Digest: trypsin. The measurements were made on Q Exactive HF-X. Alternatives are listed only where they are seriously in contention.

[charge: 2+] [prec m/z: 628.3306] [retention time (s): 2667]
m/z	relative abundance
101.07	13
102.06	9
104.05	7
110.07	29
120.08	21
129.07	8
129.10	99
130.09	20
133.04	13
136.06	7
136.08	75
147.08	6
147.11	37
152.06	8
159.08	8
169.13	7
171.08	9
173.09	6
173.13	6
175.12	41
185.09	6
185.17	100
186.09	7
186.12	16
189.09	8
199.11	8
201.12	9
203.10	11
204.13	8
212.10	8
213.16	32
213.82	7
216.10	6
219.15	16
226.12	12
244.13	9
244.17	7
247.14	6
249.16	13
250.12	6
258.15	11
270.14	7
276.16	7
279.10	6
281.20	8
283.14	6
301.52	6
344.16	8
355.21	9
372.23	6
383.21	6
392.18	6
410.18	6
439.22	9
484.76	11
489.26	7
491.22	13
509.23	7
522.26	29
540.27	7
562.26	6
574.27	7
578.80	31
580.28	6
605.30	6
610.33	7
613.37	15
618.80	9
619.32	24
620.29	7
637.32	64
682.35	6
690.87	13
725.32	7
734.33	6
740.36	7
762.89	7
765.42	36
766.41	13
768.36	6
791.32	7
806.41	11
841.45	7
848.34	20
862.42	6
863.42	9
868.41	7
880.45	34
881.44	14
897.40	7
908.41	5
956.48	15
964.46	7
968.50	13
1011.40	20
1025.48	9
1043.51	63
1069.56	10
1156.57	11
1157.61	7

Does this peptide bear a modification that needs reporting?
No, none to report.

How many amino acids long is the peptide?
Residues: 10.

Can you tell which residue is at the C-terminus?
K, lysine.

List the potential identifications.
VLYDKPTYEK
Assignment confidence: 0.99
Other possibilities: none close

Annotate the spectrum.
185.17 a2, 129.10 y1-H2O, 136.08 imm Y, 637.32 y5, 1043.51 y8, 147.11 y1, 765.42 y6, 880.45 y7, 213.16 b2, 578.80 y9(2+), 522.26 y8(2+), 130.09 y1-NH3, 258.15 y2-H2O, 439.22 y3, 244.13 int. DK, 102.06 imm E, 863.42 y7-NH3, 199.11 int. PT, 540.27 y4, 620.29 y5-NH3, 276.16 y2, 279.10 int. YD, 383.21 y6(2+), 392.18 int. LYD

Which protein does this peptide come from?
40S ribosomal protein S25 (DPMN_079627, A0A9D3YTG2, Dreissena polymorpha), residues 47 to 56.